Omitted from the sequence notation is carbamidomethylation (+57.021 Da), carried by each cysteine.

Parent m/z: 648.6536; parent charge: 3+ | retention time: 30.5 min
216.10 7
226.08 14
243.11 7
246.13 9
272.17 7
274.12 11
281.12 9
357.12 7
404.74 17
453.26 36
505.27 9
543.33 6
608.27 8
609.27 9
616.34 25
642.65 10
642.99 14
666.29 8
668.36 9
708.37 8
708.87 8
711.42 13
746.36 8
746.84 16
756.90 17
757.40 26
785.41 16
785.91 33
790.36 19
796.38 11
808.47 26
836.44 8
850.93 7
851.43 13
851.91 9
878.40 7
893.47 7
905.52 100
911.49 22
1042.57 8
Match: QNMGPSGQ(deam)THPPPQTLPR
Confidence: 45%
Alternative assignments: Q(deam)NMGPSGQTHPPPQTLPR, 35%; QNMGPSGQTHPPPQTLPR at M+1, 15%
Source protein: RNA-binding protein 12 (RBM12, Q9NTZ6)
Location: 393-410
Peak assignments for the leading candidate:
216.10 7 unassigned
226.08 14 b2-NH3+
243.11 7 b2+
246.13 9 unassigned
272.17 7 y2+
274.12 11 unassigned
281.12 9 unassigned
357.12 7 b3-NH3+
404.74 17 y7++
453.26 36 y8++
505.27 9 unassigned
543.33 6 unassigned
608.27 8 b12-H2O++
609.27 9 int. PSGQ(deam)TH
616.34 25 unassigned
642.65 10 precursor-H2O+++
642.99 14 precursor-NH3+++
666.29 8 unassigned
668.36 9 unassigned
708.37 8 unassigned
708.87 8 y13++
711.42 13 y6+
746.36 8 unassigned
746.84 16 unassigned
756.90 17 unassigned
757.40 26 y14++
785.41 16 unassigned
785.91 33 y15++
790.36 19 unassigned
796.38 11 unassigned
808.47 26 y7+
836.44 8 unassigned
850.93 7 unassigned
851.43 13 y16++
851.91 9 unassigned
878.40 7 unassigned
893.47 7 unassigned
905.52 100 y8+
911.49 22 unassigned
1042.57 8 y9+

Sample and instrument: Biological source: Homo sapiens. Sample details: run type: fraction series; material: cell lysate tryptic digest; method: 2D SCX-RP UHPLC-MS/MS, short gradients; fraction: SCX 100 mM salt step. The proteins underwent trypsin digestion. Fragmentation was done with HCD.